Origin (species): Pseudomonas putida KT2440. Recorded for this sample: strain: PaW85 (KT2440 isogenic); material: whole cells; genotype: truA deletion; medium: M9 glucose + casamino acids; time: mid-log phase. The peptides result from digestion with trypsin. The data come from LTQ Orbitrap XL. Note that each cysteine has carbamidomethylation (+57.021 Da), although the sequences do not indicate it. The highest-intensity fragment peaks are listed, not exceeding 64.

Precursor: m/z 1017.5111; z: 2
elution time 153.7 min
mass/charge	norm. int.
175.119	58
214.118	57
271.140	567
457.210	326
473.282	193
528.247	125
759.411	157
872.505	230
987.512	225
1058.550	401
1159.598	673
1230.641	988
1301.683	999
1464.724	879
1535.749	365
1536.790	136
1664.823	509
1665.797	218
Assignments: y1 175.119; y4 473.282; y7 759.411; y9 987.512; y10 1058.550; y11 1159.598; y12 1230.641; y13 1301.683; y16 1664.823; b2 214.118; b3 271.140
Peptide matches:
1. VNGVEAYAATADLSQAGLQR | 99%
Share of listed intensity explained: 68%
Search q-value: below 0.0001
From protein: Peptidase, TldD/PmbA family (PP_4949, Q88D78)
Protein positions: 58-77